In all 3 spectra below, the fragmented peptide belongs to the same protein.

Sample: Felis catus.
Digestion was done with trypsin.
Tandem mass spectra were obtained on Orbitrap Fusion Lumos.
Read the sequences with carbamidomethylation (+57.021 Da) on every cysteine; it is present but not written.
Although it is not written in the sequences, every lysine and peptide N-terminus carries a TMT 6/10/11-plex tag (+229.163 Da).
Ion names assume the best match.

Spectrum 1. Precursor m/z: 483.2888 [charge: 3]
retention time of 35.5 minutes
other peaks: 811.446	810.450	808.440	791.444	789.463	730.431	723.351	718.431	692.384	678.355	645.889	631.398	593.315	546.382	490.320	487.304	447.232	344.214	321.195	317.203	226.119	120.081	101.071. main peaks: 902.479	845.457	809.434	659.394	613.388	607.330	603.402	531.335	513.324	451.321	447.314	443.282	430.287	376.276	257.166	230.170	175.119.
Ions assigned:
- Q immonium, 101.071
- cleaved tag, 230.170
- b1, 317.203
- y1, 376.276
- b2, 430.287
- y2, 447.314
- b3-18, 513.324
- b3, 531.335
- y3, 546.382
- y4, 603.402
- a4, 631.398
- b4, 659.394
- y5, 718.431
- b5, 730.431
- y6, 789.463
- b6, 845.457
- b7, 902.479
Call: SLTQADGVAK 99%

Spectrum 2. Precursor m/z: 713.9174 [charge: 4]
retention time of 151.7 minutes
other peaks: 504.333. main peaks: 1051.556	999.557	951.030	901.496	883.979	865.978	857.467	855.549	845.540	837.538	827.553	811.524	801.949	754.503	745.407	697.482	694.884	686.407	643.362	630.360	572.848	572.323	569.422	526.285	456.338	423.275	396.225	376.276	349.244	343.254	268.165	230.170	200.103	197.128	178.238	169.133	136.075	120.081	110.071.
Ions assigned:
- int(PV-28), 169.133
- int(PV), 197.128
- int(AQ), 200.103
- cleaved tag, 230.170
- int(PVA), 268.165
- b1, 343.254
- y1, 376.276
- int(PVAQ), 396.225
- y5^2+, 423.275
- b2, 456.338
- b3, 569.422
- y8^2+, 572.848
- y9^2+, 630.360
- y10^2+, 694.884
- b4, 697.482
- y11^2+, 745.407
- b5, 754.503
- y12^2+, 801.949
- a6, 827.553
- b6-18, 837.538
- y5, 845.540
- b6, 855.549
- y13-17^2+, 857.467
- y13^2+, 865.978
- y14^2+, 901.496
- y15^2+, 951.030
- y16^2+, 999.557
Call: ILLQGTPVAQLTEDAIDAERLK 99%

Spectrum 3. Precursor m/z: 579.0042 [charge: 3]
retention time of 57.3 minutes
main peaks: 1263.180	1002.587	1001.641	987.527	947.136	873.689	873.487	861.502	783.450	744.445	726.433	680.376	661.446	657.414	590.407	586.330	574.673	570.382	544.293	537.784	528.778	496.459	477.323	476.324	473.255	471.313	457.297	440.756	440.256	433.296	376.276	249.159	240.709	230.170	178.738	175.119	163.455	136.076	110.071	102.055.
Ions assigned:
- E immonium, 102.055
- cleaved tag, 230.170
- y1, 376.276
- b2, 457.297
- y2, 477.323
- b3, 570.382
- y3, 590.407
- b4, 657.414
- y4, 661.446
- b5-18, 726.433
- b5, 744.445
- b6, 873.487
- b7, 987.527
Call: QVLSSENSALTK 99%

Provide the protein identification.
Complement C3 (C3, A0ABI8ASK7).